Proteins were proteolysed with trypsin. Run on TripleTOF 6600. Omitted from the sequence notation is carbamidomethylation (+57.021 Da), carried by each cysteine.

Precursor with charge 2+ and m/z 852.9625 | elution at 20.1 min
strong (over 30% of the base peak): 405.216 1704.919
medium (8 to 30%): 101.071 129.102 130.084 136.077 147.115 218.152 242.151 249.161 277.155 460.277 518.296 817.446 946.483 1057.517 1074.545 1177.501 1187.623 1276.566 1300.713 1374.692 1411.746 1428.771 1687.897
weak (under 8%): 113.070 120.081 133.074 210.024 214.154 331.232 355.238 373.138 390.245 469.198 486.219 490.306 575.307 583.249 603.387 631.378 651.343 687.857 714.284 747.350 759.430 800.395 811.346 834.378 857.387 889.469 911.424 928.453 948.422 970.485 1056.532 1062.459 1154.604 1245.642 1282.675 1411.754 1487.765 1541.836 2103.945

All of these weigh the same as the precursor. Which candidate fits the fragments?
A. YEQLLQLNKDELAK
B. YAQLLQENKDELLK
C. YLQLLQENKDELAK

C, YLQLLQENKDELAK.

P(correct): 99%
Peak labels:
  101.071 immonium Q
  129.102 y1-H2O
  130.084 y1-NH3
  136.077 immonium Y
  147.115 y1
  214.154 LQ-CO internal
  218.152 y2
  242.151 LQ internal
  249.161 a2
  277.155 b2
  331.232 y3
  405.216 b3
  460.277 y4
  490.306 a4
  518.296 b4
  575.307 y5
  603.387 a5
  631.378 b5
  687.857 b11++
  759.430 b6
  817.446 y7
  946.483 y8
  1056.532 y9-H2O
  1057.517 y9-NH3
  1074.545 y9
  1187.623 y10
  1245.642 b10
  1282.675 y11-H2O
  1300.713 y11
  1374.692 b11
  1411.746 y12-NH3
  1428.771 y12
  1487.765 b12
  1541.836 y13
  1704.919 p